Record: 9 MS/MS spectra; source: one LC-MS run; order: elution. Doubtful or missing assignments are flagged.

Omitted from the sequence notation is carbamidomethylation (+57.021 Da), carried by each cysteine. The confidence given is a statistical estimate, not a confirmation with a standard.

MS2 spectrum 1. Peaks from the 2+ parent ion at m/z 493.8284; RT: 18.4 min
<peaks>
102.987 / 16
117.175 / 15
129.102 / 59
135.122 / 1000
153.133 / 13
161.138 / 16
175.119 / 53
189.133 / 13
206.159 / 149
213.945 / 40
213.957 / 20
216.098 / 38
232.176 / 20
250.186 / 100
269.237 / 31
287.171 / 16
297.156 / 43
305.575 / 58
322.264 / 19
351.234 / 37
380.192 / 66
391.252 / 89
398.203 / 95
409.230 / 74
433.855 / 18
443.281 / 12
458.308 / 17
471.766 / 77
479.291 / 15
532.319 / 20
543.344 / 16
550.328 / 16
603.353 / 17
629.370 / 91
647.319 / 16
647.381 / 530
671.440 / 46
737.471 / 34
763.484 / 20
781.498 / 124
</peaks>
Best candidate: AK[Label:13C(6)]K[Label:13C(6)]PAGATPK[Label:13C(6)] (very high)
Modified residues: a heavy SILAC label on K2, a heavy SILAC label on K3 and a heavy SILAC label on K10
Molecular formula: C25[13C]18H77N13O12
Assigned peaks:
- 135.122: y1-H2O
- 153.133: y1
- 189.133: b2-NH3
- 206.159: b2
- 232.176: y2-H2O
- 250.186: y2
- 269.237: K[Label:13C(6)]K[Label:13C(6)] internal
- 297.156: PAGA internal
- 322.264: b3-H2O
- 351.234: y3
- 391.252: y8²⁺
- 398.203: PAGAT internal
- 458.308: y9²⁺
- 479.291: y5
- 532.319: y6-H2O
- 550.328: y6
- 629.370: y7-H2O
- 647.381: y7
- 737.471: b8
- 763.484: y8-H2O
- 781.498: y8

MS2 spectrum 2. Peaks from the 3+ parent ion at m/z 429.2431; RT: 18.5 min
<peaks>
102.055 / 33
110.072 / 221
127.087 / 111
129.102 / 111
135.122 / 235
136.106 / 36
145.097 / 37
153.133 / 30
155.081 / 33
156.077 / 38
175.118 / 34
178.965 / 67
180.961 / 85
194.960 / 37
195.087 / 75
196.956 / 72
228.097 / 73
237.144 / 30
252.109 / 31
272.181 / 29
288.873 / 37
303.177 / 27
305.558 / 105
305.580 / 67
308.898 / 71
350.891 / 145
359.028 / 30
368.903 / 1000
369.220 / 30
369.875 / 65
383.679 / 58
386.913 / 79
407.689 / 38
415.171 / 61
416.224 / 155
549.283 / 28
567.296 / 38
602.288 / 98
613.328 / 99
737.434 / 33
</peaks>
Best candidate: HGGYK[Label:13C(6)]PTDK[Label:13C(6)]HK[Label:13C(6)] (moderate)
Assigned peaks:
- 110.072: immonium H
- 135.122: y1-H2O
- 136.106: y1-NH3
- 153.133: y1
- 195.087: b2
- 252.109: b3
- 272.181: y2-H2O
- 369.220: y6²⁺
- 415.171: b4
- 549.283: b5
- 567.296: b10²⁺
- 737.434: y6

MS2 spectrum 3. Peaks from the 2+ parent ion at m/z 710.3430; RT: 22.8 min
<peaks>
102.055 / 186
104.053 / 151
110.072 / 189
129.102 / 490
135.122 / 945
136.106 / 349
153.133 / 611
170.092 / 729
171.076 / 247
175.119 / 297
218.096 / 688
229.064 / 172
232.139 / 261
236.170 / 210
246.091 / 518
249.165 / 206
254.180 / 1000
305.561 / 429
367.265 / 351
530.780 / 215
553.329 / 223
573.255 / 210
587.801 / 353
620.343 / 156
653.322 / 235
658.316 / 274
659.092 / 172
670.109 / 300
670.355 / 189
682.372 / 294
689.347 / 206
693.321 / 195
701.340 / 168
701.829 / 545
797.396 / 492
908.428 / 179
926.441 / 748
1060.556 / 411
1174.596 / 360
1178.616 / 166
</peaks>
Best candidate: NMNK[Label:13C(6)]EDEGEITK[Label:13C(6)] (very high)
Modified residues: a heavy SILAC label on K4 and a heavy SILAC label on K12
Molecular formula: C44[13C]12H94N16O24S
Assigned peaks:
- 102.055: immonium E
- 104.053: immonium M
- 135.122: y1-H2O
- 136.106: y1-NH3
- 153.133: y1
- 218.096: a2
- 229.064: b2-NH3
- 236.170: y2-H2O
- 246.091: b2
- 249.165: NK[Label:13C(6)] internal
- 254.180: y2
- 367.265: y3
- 530.780: y9²⁺
- 553.329: y5
- 587.801: y10²⁺
- 653.322: y11²⁺
- 682.372: y6
- 701.340: precursor-H2O²⁺
- 701.829: precursor-NH3²⁺
- 797.396: y7
- 908.428: y8-H2O
- 926.441: y8
- 1060.556: y9
- 1174.596: y10

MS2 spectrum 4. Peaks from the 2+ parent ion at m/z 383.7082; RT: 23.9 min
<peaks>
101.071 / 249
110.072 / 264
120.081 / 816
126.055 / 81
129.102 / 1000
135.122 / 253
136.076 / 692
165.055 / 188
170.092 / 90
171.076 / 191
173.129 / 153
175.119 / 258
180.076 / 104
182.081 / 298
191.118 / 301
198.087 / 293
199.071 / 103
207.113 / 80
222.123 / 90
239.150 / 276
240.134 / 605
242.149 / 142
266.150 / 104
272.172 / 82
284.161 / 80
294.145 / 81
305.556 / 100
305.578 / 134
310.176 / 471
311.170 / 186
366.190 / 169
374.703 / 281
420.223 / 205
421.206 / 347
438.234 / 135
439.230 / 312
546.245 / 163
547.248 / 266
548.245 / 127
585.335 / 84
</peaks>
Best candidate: none found

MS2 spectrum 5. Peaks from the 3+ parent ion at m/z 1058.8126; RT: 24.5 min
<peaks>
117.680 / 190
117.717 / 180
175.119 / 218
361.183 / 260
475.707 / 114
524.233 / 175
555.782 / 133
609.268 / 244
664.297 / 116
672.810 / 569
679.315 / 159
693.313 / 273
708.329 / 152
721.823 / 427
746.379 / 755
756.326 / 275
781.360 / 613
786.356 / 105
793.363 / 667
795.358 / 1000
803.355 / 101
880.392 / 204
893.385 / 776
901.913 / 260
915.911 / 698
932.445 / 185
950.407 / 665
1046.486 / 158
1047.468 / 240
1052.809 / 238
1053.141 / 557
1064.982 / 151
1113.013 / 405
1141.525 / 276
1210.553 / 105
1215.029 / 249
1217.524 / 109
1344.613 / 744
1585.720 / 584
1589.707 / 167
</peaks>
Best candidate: none found

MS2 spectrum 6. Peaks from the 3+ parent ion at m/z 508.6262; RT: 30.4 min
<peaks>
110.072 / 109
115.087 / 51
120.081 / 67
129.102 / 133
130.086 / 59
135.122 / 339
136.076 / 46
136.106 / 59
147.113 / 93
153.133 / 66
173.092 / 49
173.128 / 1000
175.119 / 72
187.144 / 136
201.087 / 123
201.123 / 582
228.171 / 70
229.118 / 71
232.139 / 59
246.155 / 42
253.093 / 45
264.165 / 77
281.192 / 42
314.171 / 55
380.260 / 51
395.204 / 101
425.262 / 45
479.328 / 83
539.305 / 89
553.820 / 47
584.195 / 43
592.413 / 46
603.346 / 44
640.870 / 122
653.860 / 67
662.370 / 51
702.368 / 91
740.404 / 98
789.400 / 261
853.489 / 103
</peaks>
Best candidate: SLAELR[Deamidated]IHDNKVK (very low); else SLAELRIHDNKVK picked at isotope +1 (very low)
Assigned peaks under the best match:
- 110.072: immonium H
- 129.102: y1-H2O
- 130.086: y1-NH3
- 147.113: y1
- 173.092: AE-CO internal
- 173.128: a2
- 201.087: AE internal
- 201.123: b2
- 228.171: y2-H2O
- 253.093: HD internal
- 314.171: LAE internal
- 553.820: y9-NH3²⁺
- 603.346: y5
- 653.860: y11-NH3²⁺
- 662.370: y11²⁺
- 740.404: y6
- 853.489: y7

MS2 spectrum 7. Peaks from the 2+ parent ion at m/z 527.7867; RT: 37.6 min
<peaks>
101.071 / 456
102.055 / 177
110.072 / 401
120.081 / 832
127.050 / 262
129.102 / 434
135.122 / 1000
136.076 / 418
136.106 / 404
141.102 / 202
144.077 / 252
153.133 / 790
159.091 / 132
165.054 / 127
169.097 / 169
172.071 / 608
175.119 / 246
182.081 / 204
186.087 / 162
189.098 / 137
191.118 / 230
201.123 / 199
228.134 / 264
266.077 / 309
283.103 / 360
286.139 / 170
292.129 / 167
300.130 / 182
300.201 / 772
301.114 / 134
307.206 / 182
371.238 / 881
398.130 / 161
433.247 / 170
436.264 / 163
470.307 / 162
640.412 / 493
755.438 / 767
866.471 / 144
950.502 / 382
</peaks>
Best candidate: NGQDLGVAFK[Label:13C(6)] (very high)
Modified residues: a heavy SILAC label on K10
Molecular formula: C40[13C]6H73N13O15
Assigned peaks:
- 101.071: immonium Q
- 120.081: immonium F
- 135.122: y1-H2O
- 136.106: y1-NH3
- 144.077: a2
- 153.133: y1
- 172.071: b2
- 186.087: GQ internal
- 228.134: GVA internal
- 283.103: b3-NH3
- 286.139: DLG internal
- 300.130: b3
- 300.201: y2
- 301.114: GQD internal
- 371.238: y3
- 398.130: b4-NH3
- 433.247: y8-H2O²⁺
- 470.307: y4
- 640.412: y6
- 755.438: y7
- 866.471: y8-NH3

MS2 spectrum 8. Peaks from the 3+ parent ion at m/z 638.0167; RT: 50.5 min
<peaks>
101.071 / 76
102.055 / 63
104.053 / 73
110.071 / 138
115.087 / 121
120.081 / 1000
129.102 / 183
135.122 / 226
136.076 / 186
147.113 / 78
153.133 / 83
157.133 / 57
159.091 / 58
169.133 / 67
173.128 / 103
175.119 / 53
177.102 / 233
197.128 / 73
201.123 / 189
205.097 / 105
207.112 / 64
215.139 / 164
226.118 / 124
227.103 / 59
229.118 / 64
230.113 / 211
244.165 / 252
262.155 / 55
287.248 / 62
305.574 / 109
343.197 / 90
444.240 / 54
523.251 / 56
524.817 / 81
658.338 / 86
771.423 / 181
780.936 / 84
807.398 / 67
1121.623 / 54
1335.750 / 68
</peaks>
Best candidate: GFFPQTITQEYEAIK[Label:13C(6)]K[Label:13C(6)] (moderate)
Assigned peaks:
- 101.071: immonium Q
- 102.055: immonium E
- 120.081: immonium F
- 135.122: y1-H2O
- 136.076: immonium Y
- 153.133: y1
- 177.102: a2
- 205.097: b2
- 287.248: y2
- 343.197: QTI internal
- 780.936: y13²⁺
- 1121.623: y9
- 1335.750: y11

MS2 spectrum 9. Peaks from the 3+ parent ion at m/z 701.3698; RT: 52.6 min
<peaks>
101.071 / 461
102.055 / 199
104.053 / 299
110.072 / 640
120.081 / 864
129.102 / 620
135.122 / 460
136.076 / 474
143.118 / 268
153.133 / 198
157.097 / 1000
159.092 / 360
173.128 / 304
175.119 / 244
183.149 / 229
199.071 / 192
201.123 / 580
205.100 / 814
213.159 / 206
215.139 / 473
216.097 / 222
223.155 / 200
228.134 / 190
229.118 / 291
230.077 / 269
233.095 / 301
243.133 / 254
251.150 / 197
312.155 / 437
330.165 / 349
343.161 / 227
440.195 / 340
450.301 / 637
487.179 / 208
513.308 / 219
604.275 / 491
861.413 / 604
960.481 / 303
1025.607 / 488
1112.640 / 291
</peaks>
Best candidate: TMNDLSSQLSPLDLHPSLK[Label:13C(6)] (high)
Modified residues: a heavy SILAC label on K19
Molecular formula: C84[13C]6H150N24O31S
Assigned peaks:
- 101.071: immonium Q
- 104.053: immonium M
- 110.072: immonium H
- 135.122: y1-H2O
- 153.133: y1
- 205.100: a2
- 233.095: b2
- 343.161: NDL internal
- 450.301: y4
- 513.308: y9²⁺
- 1025.607: y9
- 1112.640: y10

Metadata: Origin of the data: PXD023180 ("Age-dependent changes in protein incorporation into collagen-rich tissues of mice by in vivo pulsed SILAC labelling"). Sample source (organism): Mus musculus. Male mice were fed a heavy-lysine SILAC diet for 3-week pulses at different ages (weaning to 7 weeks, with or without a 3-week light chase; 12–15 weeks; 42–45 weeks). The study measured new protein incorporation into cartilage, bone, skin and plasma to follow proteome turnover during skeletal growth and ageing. Recorded for this sample: treatment: pulsed SILAC heavy lysine diet. The digesting enzyme was trypsin. Frag. method: HCD.